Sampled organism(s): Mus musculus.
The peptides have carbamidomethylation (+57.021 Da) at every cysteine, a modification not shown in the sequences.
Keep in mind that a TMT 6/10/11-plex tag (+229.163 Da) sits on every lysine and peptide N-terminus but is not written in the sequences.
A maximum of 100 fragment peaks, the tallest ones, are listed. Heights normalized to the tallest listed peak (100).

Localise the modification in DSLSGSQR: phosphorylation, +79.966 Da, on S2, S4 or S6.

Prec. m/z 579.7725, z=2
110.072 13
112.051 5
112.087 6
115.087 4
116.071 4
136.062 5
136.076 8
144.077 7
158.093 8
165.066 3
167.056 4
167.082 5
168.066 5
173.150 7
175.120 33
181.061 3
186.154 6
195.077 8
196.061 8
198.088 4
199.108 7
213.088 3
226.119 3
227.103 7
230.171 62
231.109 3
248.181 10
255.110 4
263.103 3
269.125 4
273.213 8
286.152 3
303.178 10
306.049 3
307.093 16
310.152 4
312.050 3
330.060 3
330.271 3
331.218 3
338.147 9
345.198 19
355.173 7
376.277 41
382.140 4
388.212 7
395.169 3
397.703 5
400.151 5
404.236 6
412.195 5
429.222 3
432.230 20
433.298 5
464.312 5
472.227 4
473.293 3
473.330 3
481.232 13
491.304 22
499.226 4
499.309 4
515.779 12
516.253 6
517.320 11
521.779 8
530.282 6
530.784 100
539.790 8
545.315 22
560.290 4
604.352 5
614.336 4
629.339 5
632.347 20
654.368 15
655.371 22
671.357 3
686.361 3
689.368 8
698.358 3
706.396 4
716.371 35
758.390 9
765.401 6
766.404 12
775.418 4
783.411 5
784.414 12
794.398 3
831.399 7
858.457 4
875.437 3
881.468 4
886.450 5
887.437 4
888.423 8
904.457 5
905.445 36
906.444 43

The location is S6: DSLSGS[Phospho]QR. With the modification on S6 there is a fit to b4 at 632.347 and b5 at 689.368; with it on S4 there is not. Checked against b2 at 432.230, b3 at 545.315 and b4 at 632.347: S6 fits, no fit for S2.

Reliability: 0.98
Peak assignments: 530.784 [parent-H3PO4++] | 230.171 [cleaved tag] | 716.371 [y7-H3PO4] | 175.120 [y1] | 545.315 [b3] | 632.347 [b4] | 432.230 [b2] | 345.198 [b1] | 517.320 [a3] | 303.178 [y2] | 758.390 [b6-H3PO4] | 158.093 [y1-NH3] | 689.368 [b5] | 404.236 [a2] | 516.253 [y5-H3PO4] | 112.087 [imm(R-NH3)] | 604.352 [a4] | 886.450 [b7-H3PO4] | 629.339 [y6-H3PO4] | 614.336 [b4-H2O] | 429.222 [y4-H3PO4] | 286.152 [y2-NH3] | 671.357 [b5-H2O]